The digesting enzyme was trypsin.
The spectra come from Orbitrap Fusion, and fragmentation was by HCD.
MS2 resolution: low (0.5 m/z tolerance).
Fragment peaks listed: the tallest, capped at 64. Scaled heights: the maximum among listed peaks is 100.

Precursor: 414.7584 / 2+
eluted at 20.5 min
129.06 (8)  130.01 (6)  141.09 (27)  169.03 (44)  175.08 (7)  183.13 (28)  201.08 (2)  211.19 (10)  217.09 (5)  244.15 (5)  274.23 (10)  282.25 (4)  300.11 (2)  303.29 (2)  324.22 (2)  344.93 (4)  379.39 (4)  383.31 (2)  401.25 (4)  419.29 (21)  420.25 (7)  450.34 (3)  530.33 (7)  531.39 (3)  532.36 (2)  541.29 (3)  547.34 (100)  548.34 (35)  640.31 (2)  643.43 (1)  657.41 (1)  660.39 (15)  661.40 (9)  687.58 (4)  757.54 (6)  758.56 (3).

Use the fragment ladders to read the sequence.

The precursor at m/z 414.7584, charge 2+, has a neutral mass of 827.502 Da.

y series, C-terminal residue first, counted from water plus a proton (19.018):
y2 303.29: +284.27 = perhaps F + H, or H + M(+15.99), or K/Q + R (order unknown)
y3 450.34: +147.05 = F
y4 547.34: +97.00 = P
y5 660.39: +113.05 = L/I
y6 757.54: +97.15 = P
The last y ion falls 70.97 short of MH+, which corresponds to A

We read the b series from the N-terminus, starting from a proton (1.007):
b2 169.03: +168.02 = perhaps A + P (order unknown)
b3 282.25: +113.22 = L/I

Reading, N- to C-terminus: APLPF[284.27 Da] (unresolved stretches are given as masses). L stands for leucine or isoleucine, which have the same mass.

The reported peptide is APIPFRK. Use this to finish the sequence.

284.27 = RK (calculated 284.196)
Whole peptide: calculated 827.502 Da, measured 827.502.

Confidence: 99%
Interpreted peaks: y1-H2O+ 129.06; a2+ 141.09; b2+ 169.03; y4++ 274.23; b3+ 282.25; y2+ 303.29; y3+ 450.34; y4-NH3+ 530.33; y4-NH3+ isotope 531.39; y4+ 547.34; y4+ isotope 548.34; y5-NH3+ 643.43; y5+ 660.39; y6+ 757.54; y6+ isotope 758.56